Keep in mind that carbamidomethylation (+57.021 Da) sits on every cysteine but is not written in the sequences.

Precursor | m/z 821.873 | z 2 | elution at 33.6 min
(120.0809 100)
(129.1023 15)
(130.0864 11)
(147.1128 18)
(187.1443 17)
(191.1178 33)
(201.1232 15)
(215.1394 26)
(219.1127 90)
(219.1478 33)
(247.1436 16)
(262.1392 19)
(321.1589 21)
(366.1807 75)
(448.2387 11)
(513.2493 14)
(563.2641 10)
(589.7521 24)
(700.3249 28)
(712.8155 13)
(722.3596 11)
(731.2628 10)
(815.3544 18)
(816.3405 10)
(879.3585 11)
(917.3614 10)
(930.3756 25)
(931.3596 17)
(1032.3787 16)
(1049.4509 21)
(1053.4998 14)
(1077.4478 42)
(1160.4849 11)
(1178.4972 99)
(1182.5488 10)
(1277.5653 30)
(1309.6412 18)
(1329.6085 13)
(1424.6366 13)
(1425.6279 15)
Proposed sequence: FAFVTFDDHDSVDK - 99%
Molecular formula: C75H103N17O25
Explained intensity: 76%
Cleavages seen: 11 of 13
Assigned peaks: [(147.11, "y1 +K"), (262.14, "y2 +D"), (448.24, "y4 +SV"), (563.26, "y5 +D"), (700.32, "y6 +H"), (815.35, "y7 +D"), (930.38, "y8 +D"), (1077.45, "y9 +F"), (1178.50, "y10 +T"), (589.75, "y10^2"), (1277.57, "y11 +V"), (1424.64, "y12 +F"), (712.82, "y12^2"), (219.11, "b2 +FA"), (366.18, "b3 +F"), (129.10, "y1-18"), (130.09, "y1-17"), (1160.48, "y10-18"), (191.12, "a2"), (201.12, "int. VT"), (219.15, "int. FV-28"), (247.14, "int. FV"), (120.08, "imm(F)"), (1425.63, "y12+i")]

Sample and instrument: Sampled organism(s): Homo sapiens. Recorded for this sample: run type: fraction series; strain: MHCC97H; material: cells; health: hepatocellular carcinoma; method: Q Exactive, data-dependent LC-MS/MS; fraction: fraction 6. Fragmentation was done with HCD.